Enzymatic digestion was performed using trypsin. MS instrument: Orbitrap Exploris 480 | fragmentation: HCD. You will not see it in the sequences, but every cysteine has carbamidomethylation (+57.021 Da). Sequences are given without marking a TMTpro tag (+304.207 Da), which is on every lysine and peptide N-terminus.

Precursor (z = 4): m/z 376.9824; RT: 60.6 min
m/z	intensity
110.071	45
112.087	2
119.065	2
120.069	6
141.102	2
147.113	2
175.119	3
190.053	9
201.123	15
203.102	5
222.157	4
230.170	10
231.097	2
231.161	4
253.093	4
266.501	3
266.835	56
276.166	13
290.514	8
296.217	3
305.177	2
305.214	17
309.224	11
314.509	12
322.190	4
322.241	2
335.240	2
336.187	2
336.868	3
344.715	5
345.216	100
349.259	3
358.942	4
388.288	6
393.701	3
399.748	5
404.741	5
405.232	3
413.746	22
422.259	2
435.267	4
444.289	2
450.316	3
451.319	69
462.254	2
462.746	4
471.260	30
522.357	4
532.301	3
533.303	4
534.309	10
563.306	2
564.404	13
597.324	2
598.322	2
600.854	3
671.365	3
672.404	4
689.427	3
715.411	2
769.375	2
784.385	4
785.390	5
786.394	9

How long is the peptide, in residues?
7 residues long.

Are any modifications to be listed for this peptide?
No.

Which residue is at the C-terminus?
Lysine, K.

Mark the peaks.
451.319 is y1 +K; 564.404 is y2 +L; 231.161 is b1 2+ +R; 689.427 is b3 +LD; 345.216 is b3 2+; 413.746 is b4 2+ +H; 276.166 is b4 3+; 471.260 is b5 2+ +D; 314.509 is b5 3+; 672.404 is b3-NH3; 404.741 is b4-H2O 2+; 405.232 is b4-NH3 2+; 462.254 is b5-H2O 2+; 462.746 is b5-NH3 2+; 253.093 is int DH; 110.071 is Imm-H; 112.087 is Imm-R-NH3; 305.214 is tag ion

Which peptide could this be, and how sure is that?
RLDHDLK (strong, 95%)

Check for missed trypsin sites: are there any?
1 skipped, after R1.

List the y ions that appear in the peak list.
y1 and y2.

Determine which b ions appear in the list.
b1, b3, b4 and b5.